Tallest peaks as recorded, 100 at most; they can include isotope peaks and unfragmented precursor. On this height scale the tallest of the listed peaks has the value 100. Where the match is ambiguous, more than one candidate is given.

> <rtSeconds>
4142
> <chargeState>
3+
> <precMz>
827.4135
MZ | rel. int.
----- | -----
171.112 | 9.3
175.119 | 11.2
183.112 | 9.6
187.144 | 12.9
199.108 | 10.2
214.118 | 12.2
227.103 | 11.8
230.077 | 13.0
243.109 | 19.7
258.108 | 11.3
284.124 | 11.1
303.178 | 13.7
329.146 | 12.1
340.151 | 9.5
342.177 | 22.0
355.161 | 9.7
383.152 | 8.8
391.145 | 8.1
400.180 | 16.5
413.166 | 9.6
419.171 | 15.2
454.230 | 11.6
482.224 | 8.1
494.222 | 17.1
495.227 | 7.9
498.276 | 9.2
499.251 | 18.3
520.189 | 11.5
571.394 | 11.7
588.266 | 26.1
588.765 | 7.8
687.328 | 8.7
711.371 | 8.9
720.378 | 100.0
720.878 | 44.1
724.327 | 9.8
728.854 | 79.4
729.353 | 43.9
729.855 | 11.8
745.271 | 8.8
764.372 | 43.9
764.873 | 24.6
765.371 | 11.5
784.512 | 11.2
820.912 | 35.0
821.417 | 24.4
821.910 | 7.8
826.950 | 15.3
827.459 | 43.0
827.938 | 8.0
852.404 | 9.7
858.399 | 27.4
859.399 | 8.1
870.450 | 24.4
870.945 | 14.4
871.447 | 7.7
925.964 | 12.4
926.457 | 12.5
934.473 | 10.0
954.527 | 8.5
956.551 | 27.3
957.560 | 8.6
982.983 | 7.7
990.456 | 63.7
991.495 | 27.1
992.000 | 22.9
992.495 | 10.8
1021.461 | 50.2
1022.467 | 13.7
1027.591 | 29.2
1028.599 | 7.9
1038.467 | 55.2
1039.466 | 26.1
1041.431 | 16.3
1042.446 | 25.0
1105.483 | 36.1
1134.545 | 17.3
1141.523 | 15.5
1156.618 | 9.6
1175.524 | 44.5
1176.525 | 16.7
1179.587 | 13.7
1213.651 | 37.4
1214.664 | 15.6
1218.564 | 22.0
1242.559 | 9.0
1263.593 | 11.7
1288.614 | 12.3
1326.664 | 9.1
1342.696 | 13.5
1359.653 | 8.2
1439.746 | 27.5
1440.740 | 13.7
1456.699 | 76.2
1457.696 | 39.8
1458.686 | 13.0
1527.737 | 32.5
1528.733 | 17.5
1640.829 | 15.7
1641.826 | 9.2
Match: AVDNVNQVIAPALHGEC(pam)VFEQR (leaning)
Measured neutral mass: 2479.219 Da
Fragment matches: 171.112: b_2, 175.119: y_1, 303.178: y_2, 329.146: int. VDN, 342.177: int. VNQ, 383.152: b_4-NH3, 400.180: b_4, 482.224: b_5-NH3, 499.251: b_5, 588.266: y_9^2, 588.765: y_9^2 isotope, 724.327: b_7-NH3, 728.854: y_12^2, 729.353: y_12^2 isotope, 729.855: y_12^2 2nd isotope, 764.372: y_13^2, 764.873: y_13^2 isotope, 765.371: y_13^2 2nd isotope, 820.912: y_14^2, 821.417: y_14^2 isotope, 852.404: y_6, 870.450: y_15^2, 870.945: y_15^2 isotope, 871.447: y_15^2 2nd isotope, 925.964: y_16-NH3^2, 934.473: y_16^2, 982.983: y_17-NH3^2, 991.495: y_17^2, 992.000: y_17^2 isotope, 992.495: y_17^2 2nd isotope, 1038.467: y_8, 1039.466: y_8 isotope, 1175.524: y_9, 1176.525: y_9 isotope, 1288.614: y_10, 1359.653: y_11, 1456.699: y_12, 1457.696: y_12 isotope, 1527.737: y_13, 1528.733: y_13 isotope, 1640.829: y_14, 1641.826: y_14 isotope

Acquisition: Derived from Segatella baroniae B14. Experimental condition: strain: B14; material: cells; medium: M2-B. Digestion: trypsin. Instrument: Q Exactive HF (fragmentation by HCD).